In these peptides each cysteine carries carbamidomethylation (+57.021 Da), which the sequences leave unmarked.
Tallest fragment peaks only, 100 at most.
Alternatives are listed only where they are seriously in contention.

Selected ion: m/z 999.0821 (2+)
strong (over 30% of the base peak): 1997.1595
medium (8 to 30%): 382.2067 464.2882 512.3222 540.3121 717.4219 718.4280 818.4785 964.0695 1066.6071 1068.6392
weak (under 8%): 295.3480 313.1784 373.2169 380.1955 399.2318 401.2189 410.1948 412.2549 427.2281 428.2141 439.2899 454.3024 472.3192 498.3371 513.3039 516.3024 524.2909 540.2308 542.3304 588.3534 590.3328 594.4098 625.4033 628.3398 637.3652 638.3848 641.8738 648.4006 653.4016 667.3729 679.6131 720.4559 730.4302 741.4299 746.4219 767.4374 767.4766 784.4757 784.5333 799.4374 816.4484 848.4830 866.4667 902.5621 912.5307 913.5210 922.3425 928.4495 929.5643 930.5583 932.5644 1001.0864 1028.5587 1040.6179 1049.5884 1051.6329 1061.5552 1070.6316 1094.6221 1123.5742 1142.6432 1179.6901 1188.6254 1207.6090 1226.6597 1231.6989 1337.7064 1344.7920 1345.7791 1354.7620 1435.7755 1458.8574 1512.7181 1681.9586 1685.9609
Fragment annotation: 464.2882 y4 | 717.4219 y7 | 818.4785 y8 | 1068.6392 y10 | 1231.6989 y11 | 1344.7920 y12 | 427.2281 b4 | 540.3121 b5 | 653.4016 b6 | 1066.6071 b9 | 1179.6901 b10 | 767.4374 b14++ | 912.5307 b8-NH3 | 1049.5884 b9-NH3 | 512.3222 a5 | 625.4033 a6 | 1997.1595 p | 401.2189 internal PGVF | 454.3024 internal NIIL
Proposed peptide: ALQNIILYHLTPGVFIGK [0.99]
Mods: none; Calculated mass: 1996.1510 Da; Precursor error: -0.7 ppm; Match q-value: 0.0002; Species: Homo sapiens; Precursor neutral mass: 1996.150 Da; Cleavage: one end was not made by the enzyme; Residues the ladder does not order: A1-N4, P12-V14, F15-K18

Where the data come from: Sample organism: Homo sapiens. Proteolytic enzyme: trypsin. Which instrument? timsTOF Pro. Note that fragments of known charge are reported as if singly charged.